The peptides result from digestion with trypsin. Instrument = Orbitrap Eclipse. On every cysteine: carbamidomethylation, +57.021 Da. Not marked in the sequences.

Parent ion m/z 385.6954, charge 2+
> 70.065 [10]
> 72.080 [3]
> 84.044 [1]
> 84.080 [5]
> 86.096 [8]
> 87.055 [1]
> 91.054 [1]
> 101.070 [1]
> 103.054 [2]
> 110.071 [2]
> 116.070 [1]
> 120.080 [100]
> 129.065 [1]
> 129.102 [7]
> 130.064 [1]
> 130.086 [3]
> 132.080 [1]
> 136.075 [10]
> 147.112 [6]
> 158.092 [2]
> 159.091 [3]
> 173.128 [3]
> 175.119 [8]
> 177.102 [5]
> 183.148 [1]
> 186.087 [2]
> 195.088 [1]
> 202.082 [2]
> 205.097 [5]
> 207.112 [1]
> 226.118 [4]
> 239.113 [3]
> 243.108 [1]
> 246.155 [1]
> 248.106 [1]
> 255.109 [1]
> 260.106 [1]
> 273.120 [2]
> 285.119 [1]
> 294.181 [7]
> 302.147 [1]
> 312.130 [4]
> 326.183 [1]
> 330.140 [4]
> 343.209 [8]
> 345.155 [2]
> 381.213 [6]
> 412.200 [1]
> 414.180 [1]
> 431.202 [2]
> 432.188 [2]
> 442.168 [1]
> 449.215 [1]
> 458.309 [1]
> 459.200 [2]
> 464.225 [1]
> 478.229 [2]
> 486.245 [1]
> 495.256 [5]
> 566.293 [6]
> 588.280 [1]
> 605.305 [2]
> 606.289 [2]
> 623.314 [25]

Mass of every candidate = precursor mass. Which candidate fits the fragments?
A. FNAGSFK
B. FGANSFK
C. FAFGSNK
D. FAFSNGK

B fits best. b and y ions matched: 4 for A, 7 for B, 2 for C and 2 for D.

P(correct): 0.99
Ions assigned: y1 at 147.112, y2 at 294.181, y3 at 381.213, y4 at 495.256, y5 at 566.293, y6 at 623.314, b2 at 205.097, y1-H2O at 129.102, y1-NH3 at 130.086, y4-NH3 at 478.229, y6-H2O at 605.305, y6-NH3 at 606.289, b5-H2O at 459.200, a2 at 177.102, internal GA-CO at 101.070, internal GA at 129.065, internal AN-CO at 158.092, internal AN at 186.087, internal NS at 202.082, internal GAN at 243.108, internal ANS-H2O at 255.109, internal ANS at 273.120, internal GANS at 330.140, Imm-K-NH3 at 84.080, Imm-N at 87.055, Imm-F at 120.080